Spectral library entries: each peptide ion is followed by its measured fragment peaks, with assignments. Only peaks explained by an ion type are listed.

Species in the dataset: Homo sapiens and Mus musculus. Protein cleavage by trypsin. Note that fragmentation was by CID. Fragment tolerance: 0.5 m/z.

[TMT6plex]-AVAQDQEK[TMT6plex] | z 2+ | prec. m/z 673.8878
301.11 [33] <b1>
400.18 [39] <b2>
471.23 [17] <b3>
505.31 [12] <y2>
599.15 [26] <b4>
616.29 [22] <y3-NH3>
633.24 [88] <y3>
634.37 [21] <y3 13C>
664.65 [30] <precursor-H2O 2+>
714.30 [100] <b5>
876.35 [11] <y5>
947.45 [31] <y6>
971.38 [22] <b7>
1046.48 [28] <y7>
1047.45 [16] <y7 13C>
Assignment confidence: 0.99

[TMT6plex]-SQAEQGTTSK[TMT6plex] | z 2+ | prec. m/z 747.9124
317.26 [27] <b1>
376.36 [35] <y1>
417.26 [19] <a2>
445.04 [71] <b2>
463.42 [46] <y2>
516.16 [38] <b3>
564.21 [40] <y3>
617.39 [22] <a4>
645.20 [100] <b4>
722.21 [53] <y5>
773.22 [45] <b5>
833.47 [33] <y6-NH3>
850.24 [44] <y6>
931.37 [19] <b7>
979.51 [58] <y7>
1050.45 [34] <y8>
1161.56 [19] <y9-NH3>
Assignment confidence: 0.99

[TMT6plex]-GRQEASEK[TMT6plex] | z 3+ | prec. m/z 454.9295
350.68 [100] <b4 2+>
376.17 [76] <y1>
386.21 [15] <b5 2+>
429.65 [16] <b6 2+>
449.00 [74] <precursor-H2O 3+>
494.32 [37] <b7 2+>
505.15 [44] <y2>
592.23 [86] <y3>
593.36 [15] <y3 13C>
663.27 [53] <y4>
Assignment confidence: 0.99